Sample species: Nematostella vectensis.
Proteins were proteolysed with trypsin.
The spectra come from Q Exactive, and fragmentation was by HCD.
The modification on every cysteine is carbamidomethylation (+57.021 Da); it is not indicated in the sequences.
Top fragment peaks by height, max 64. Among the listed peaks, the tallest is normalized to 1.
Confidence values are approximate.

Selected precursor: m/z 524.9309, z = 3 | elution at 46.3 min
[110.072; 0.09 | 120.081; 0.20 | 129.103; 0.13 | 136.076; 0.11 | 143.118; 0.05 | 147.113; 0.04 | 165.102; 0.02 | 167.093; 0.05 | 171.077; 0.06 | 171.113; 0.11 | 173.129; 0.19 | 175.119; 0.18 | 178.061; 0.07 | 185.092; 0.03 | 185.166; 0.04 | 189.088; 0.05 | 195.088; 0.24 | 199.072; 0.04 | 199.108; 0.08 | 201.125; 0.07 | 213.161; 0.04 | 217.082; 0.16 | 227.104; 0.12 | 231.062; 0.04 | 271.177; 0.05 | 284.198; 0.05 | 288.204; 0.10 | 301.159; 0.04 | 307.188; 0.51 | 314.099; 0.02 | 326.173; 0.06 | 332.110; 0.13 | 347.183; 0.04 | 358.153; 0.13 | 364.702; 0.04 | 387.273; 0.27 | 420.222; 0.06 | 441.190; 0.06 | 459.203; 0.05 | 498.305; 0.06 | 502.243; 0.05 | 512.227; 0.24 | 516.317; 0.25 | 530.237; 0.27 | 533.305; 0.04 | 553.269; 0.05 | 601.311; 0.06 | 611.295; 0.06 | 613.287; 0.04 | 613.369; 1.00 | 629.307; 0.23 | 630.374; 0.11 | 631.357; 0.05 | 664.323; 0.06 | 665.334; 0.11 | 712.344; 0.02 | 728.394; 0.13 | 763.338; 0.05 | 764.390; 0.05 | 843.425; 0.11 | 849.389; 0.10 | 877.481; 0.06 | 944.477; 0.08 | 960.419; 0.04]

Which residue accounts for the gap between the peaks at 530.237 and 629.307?
The gap comes to 99.070. The residue that fits is valine (V), residue mass 99.068.

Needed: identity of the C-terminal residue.
It is arginine (R).

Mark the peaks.
y1 +R 175.119 | y2 +I 288.204 | y3 +V 387.273 | y4 +E 516.317 | y5 +P 613.369 | y5^2+ 307.188 | y6 +D 728.394 | y6^2+ 364.702 | y7 +D 843.425 | y8 +T 944.477 | b2 +GH 195.088 | b3 +Y 358.153 | b4 +T 459.203 | b5 +A 530.237 | b6 +V 629.307 | y2-NH3 271.177 | y4-H2O 498.305 | b4-H2O 441.190 | b5-H2O 512.227 | b6-H2O 611.295 | b7-H2O 712.344 | a2 167.093 | a5 502.243 | a6 601.311 | internal AV-CO 143.118 | internal AV 171.113 | internal VT-CO 173.129 | internal VI-CO 185.166 | internal TD-CO 189.088 | internal TD-H2O 199.072 | internal PE-CO 199.108 | internal VT 201.125 | internal VI 213.161 | internal TD 217.082 | internal PE 227.104 | internal DD 231.062 | internal TDD-H2O 314.099 | internal PEV 326.173 | internal TDD 332.110 | H immonium 110.072 | Y immonium 136.076

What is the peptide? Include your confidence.
#1 GHYTAVTDDPEVIR, probability 99%

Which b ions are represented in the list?
b2, b3, b4, b5 and b6.

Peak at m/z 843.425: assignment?
m/z 843.425 is labelled y7, which refers to the last 7 residues (DDPEVIR), charge 1+.

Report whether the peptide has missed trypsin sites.
Missed sites: 0.